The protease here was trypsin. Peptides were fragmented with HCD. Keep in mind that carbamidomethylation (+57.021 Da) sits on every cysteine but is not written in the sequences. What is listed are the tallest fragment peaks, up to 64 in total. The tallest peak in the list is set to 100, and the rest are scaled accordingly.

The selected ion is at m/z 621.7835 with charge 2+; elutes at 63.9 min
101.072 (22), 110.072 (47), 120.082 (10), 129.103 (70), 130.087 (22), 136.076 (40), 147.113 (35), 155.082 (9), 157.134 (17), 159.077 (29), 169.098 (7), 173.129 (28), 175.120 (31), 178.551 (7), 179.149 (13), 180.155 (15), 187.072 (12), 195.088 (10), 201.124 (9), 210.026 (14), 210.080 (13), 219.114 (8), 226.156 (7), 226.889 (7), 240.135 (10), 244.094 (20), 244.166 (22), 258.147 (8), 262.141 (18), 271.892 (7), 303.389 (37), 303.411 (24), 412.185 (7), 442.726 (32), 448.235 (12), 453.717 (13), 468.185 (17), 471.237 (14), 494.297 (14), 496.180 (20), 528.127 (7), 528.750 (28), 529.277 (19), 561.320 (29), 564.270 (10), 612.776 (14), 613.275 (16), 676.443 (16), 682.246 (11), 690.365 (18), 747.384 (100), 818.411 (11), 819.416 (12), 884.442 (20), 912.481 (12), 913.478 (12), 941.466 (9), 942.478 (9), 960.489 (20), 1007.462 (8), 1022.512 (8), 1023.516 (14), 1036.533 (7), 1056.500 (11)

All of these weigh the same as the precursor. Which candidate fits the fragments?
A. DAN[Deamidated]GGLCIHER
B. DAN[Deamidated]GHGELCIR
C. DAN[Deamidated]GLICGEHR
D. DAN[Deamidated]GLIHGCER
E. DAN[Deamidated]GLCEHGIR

Option: B; peptide: DAN[Deamidated]GHGELCIR. b and y ions matched: 9 for A, 15 for B, 9 for C, 9 for D and 9 for E.

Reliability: 0.99
Peak identities: y6 747.384; imm H 110.072; y7^2 442.726; y1 175.120; a2 159.077; y4 561.320; y9^2 528.750; b5 496.180; y7 884.442; int AN[Deamidated]G 244.094; y5 690.365; a5 468.185; precursor-NH3^2 613.275; y8^2 471.237; precursor-H2O^2 612.776; b2 187.072; y3 448.235; b7 682.246; y9 1056.500; y10^2 564.270; y8 941.466